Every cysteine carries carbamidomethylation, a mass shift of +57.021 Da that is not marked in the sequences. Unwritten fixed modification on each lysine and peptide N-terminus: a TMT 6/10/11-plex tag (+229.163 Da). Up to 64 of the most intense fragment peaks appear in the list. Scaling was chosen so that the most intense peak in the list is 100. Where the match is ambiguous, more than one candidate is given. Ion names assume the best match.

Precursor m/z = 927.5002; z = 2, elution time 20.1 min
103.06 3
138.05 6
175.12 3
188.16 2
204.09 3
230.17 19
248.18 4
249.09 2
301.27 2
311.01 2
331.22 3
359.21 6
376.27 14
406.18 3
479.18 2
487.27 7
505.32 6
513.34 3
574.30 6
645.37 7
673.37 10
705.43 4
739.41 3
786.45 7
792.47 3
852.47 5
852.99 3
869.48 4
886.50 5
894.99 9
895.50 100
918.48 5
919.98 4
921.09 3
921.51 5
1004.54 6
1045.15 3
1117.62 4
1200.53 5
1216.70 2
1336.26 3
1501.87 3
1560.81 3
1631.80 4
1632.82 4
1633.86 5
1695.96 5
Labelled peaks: {"y1": 376.27, "y2": 505.32, "y4": 705.43, "y5": 792.47, "y6": 921.51, "b1": 359.21, "b2": 487.27, "b3": 574.30, "b4": 673.37, "b5": 786.45, "y7-CH4SO": 1004.54, "y8-CH4SO": 1117.62, "y9-CH4SO": 1216.70, "a1": 331.22, "a4": 645.37, "precursor-CH4SO^2": 895.50, "whole tag": 230.17}
Peptide call: EQSVLM[Oxidation]ESSIEK, 0.99
Modifications: oxidation on M6 | Calculated mass: 1852.9858 Da | Intensity explained: 65% | Bonds covered: 10 of 11 | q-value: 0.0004 | Organism: Gallus gallus | Precursor neutral mass: 1852.986 Da | Stretches of unproven order: S9-I10

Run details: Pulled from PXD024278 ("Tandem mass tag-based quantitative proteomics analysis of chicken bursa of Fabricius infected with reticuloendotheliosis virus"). Organism: Gallus gallus. Sample conditions: strain: specific-pathogen-free chicken; material: bursa of Fabricius; fraction: 5. Enzyme used for proteolysis: trypsin. Fragmentation was carried out by HCD, with Q Exactive Plus as the instrument.